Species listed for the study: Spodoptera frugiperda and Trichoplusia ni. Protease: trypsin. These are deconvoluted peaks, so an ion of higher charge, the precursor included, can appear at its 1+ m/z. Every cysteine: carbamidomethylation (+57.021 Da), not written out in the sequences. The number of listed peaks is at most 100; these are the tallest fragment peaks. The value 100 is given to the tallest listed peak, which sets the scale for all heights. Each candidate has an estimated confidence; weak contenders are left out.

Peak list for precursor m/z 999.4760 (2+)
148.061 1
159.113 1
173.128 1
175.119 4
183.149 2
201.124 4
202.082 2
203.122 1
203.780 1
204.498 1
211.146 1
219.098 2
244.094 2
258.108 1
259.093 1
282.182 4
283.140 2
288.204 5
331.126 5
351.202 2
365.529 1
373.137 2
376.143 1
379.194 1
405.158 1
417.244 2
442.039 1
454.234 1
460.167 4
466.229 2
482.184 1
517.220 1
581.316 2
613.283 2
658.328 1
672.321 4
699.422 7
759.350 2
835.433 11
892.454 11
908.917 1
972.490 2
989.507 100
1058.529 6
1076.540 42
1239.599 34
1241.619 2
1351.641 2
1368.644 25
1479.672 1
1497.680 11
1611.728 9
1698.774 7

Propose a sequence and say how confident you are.
1) LSVSNEEYSPGPGTYELR, probability 99%

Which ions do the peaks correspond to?
173.128: a2
175.119: y1
201.124: b2
202.082: SN internal
244.094: NE internal
259.093: EE internal
282.182: b3-H2O
288.204: y2
331.126: SNE internal
373.137: NEE internal
417.244: y3
460.167: SNEE internal
613.283: b6-NH3
759.350: b7
835.433: y7
892.454: y8
972.490: y9-NH3
989.507: y9
1058.529: y10-H2O
1076.540: y10
1239.599: y11
1368.644: y12
1479.672: y13-H2O
1497.680: y13
1611.728: y14
1698.774: y15

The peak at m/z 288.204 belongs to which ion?
You are looking at y2 at m/z 288.204, which corresponds to the last 2 residues (LR), charge 1+.